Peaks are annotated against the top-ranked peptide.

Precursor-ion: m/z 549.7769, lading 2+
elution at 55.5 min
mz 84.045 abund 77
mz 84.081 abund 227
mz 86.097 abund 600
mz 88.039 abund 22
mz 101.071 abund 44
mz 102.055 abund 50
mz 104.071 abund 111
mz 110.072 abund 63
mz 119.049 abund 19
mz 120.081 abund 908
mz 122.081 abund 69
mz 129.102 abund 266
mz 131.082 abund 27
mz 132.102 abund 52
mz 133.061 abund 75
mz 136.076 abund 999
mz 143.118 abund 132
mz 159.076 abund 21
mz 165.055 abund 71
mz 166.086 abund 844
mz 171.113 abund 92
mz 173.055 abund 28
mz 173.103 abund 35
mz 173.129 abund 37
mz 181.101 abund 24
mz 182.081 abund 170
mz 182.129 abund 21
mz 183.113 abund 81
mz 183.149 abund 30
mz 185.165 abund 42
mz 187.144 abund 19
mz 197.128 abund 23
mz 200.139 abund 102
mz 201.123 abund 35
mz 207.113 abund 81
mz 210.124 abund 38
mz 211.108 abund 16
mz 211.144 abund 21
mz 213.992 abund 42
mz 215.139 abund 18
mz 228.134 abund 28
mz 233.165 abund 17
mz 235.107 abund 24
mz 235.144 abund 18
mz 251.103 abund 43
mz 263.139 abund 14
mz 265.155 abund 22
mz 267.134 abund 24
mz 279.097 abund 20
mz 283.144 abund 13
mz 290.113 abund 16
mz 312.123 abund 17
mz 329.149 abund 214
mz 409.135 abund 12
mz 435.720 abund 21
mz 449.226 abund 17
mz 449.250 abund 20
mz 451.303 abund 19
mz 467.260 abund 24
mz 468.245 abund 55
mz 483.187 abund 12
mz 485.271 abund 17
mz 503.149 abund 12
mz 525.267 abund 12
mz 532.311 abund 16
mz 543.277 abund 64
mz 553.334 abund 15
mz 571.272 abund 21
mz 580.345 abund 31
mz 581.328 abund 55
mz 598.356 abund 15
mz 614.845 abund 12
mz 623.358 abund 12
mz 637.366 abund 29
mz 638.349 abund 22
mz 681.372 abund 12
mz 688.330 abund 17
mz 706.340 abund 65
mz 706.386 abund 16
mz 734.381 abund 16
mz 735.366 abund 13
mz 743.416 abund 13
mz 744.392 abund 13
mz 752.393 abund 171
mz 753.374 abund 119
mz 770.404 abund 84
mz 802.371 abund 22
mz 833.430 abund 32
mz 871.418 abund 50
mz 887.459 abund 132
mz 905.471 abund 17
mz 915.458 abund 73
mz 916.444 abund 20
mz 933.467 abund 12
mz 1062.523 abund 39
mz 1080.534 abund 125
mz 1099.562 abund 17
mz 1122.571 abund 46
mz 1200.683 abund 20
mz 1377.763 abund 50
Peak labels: 84.045 immonium E-H2O; 84.081 immonium K-NH3; 86.097 immonium L/I; 88.039 immonium D; 101.071 a1; 102.055 immonium E; 120.081 immonium F; 136.076 immonium Y; 143.118 internal IG-CO; 166.086 y1; 171.113 internal IG; 173.055 internal GD; 200.139 a2; 210.124 b2-H2O; 211.108 b2-NH3; 228.134 b2; 251.103 internal DY-CO; 279.097 internal DY; 329.149 y2; 467.260 b4-H2O; 468.245 b4-NH3; 483.187 y4-H2O; 485.271 b4; 580.345 b5-H2O; 581.328 b5-NH3; 598.356 b5; 637.366 b6-H2O; 638.349 b6-NH3; 752.393 b7-H2O; 753.374 b7-NH3; 770.404 b7; 871.418 y7; 905.471 a8; 915.458 b8-H2O; 916.444 b8-NH3; 933.467 b8
Putative peptide: QVKEIGDYF (0.99)
PTMs: none; Mass error: -0.1 ppm; Explained intensity: 68%; Bonds covered: 5 of 8; Source protein: tRNA (32-2'-O)-methyltransferase regulator THADA (THADA, Q6YHU6); Protein positions: 1088-1096; Taxon: Homo sapiens; Observed mass: 1097.539 Da

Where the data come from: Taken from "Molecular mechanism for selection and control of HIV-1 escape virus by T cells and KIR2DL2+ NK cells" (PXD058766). Organisms in this study: Homo sapiens and Human immunodeficiency virus 1. Recorded for this sample: strain: CD4.221-C*12:02; material: B lymphoblastoid cells; treatment: HIV-1 NL4-3 PolV472A infection; genotype: virus Pol V472A mutant; time: 3 days post infection; extract: HLA class I peptides (W6/32 immunoprecipitation); fraction: odd fraction pool. Prep note: protease digestion skipped. MS instrument: Q Exactive HF.